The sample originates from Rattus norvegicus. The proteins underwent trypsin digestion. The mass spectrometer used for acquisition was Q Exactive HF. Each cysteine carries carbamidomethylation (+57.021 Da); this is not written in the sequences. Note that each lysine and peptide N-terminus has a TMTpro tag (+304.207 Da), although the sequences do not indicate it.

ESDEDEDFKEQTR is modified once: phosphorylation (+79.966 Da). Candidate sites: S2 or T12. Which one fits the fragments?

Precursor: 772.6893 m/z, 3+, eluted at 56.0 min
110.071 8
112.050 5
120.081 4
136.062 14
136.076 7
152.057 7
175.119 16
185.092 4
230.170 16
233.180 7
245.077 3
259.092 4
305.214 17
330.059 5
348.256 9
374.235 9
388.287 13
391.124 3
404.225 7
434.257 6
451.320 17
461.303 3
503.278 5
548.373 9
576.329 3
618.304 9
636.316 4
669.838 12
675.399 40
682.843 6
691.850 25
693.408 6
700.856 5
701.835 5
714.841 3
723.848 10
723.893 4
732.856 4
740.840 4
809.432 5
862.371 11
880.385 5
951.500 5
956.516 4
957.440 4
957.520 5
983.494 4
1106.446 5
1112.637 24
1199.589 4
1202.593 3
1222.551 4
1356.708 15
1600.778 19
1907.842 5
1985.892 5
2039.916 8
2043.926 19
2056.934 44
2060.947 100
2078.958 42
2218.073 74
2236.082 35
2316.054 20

The ion evidence from y(6) at 1112.637, y(8) at 1356.708 and y(10) at 1600.778 matches a modified S2 and not a modification on T12. Modification site S2, peptide ES(+79.97)DEDEDFKEQTR.

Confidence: 99%
Ions assigned: 120.081 -> immonium F, 175.119 -> y(1), 305.214 -> intact tag, 404.225 -> y(3), 434.257 -> b(1), 503.278 -> b(2)-H3PO4, 618.304 -> b(3)-H3PO4, 862.371 -> b(5)-H3PO4, 1106.446 -> b(7)-H3PO4, 1112.637 -> y(6), 1356.708 -> y(8), 1600.778 -> y(10), 2316.054 -> precursor